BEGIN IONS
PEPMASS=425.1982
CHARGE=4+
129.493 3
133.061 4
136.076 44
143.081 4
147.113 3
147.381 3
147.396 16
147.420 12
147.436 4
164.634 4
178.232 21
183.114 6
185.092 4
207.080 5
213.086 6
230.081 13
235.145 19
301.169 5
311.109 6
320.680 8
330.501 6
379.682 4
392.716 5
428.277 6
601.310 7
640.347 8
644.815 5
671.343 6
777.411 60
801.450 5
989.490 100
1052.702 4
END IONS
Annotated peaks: 428.277 = y3 +RPR, 640.347 = y5 +PD, 320.680 = y5²⁺, 777.411 = y6 +H, 989.490 = y8 +PD, 330.501 = y8³⁺, 235.145 = a2, 185.092 = SP internal, 213.086 = PD internal, 136.076 = immonium Y
Call: VYM[Oxidation]SPDPDHPDRPR - 90%
Modifications: oxidation on M3; Chemical formula: C72H108N22O24S; Theoretical neutral mass: 1696.7628 Da; Error: +0.6 ppm; Bonds covered: 4 of 13; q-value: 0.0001; Protein: Protein phosphatase methylesterase 1 (LOC113499450, A0A7E5W670); Location: 61-74; Measured neutral mass: 1696.764 Da; Residues whose order the peaks leave open: V1-D6, P7-D8, P10-D11, R12-R14

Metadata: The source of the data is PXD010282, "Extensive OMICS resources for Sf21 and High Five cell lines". Species in the dataset: Spodoptera frugiperda and Trichoplusia ni. Recorded for this sample: strain: High Five; material: cells; extract: tryptic peptides, high pH reversed-phase prefractionated; method: MaxQuant Andromeda peak list, HCD FTMS. The proteins were cleaved with trypsin. The software merged each recognised isotope cluster into one peak at charge 1.